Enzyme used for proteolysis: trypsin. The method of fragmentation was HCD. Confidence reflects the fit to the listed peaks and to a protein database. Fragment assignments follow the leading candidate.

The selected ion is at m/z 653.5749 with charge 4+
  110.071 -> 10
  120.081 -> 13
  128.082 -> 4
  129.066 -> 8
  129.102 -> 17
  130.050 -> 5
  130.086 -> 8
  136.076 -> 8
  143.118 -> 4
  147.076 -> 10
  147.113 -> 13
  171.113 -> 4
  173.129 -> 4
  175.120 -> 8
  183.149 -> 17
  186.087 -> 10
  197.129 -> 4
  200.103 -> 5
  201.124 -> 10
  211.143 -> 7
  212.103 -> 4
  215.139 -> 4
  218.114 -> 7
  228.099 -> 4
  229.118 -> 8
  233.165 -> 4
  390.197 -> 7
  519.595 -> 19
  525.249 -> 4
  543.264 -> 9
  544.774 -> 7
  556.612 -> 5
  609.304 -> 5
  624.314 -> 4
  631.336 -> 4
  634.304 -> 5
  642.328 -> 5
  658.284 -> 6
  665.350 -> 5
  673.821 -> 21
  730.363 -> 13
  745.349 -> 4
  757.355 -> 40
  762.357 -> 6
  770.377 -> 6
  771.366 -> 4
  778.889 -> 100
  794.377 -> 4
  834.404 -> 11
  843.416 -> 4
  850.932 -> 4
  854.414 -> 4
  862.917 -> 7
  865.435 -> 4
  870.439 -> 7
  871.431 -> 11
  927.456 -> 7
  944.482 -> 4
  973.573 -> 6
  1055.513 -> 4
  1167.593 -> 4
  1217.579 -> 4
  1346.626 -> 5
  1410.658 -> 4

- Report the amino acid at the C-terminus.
  Lysine (K)

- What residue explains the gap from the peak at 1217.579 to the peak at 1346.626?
  The gap amounts to 129.047; the matching residue is glutamate (E) at residue mass 129.043.

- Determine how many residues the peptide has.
  Length: 23 residues.

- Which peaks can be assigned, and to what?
  y1 +K 147.113, y4 +GGE 390.197, y6 +LQ 631.336, y9(2+) +WRD 544.774, y10 +E 1217.579, y10(2+) 609.304, y11 +E 1346.626, y11(2+) 673.821, y12(2+) +I 730.363, y13(2+) +P 778.889, y13(3+) 519.595, y15(2+) +GQ 871.431, b2 +VP 197.129, b5 +MNT 543.264, b6 +V 642.328, b7 +D 757.355, b8 +L 870.439, b9 +G 927.456, b10 +Q 1055.513, y1-H2O 129.102, y1-NH3 130.086, y13-NH3(2+) 770.377, y14-NH3(2+) 834.404, y15-NH3(2+) 862.917, b5-H2O 525.249, b6-H2O 624.314, internal-LG-CO 143.118, internal-LG 171.113, internal-TV-CO 173.129, internal-PI-CO 183.149, internal-GQ 186.087, internal-TV 201.124, internal-PI 211.143, internal-DL 229.118, internal-PMNTVD 658.284

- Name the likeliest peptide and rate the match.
  VPMNTVDLGQPIEEWRDLQGGEK (secure)

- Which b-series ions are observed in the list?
  b2, b5, b6, b7, b8, b9 and b10.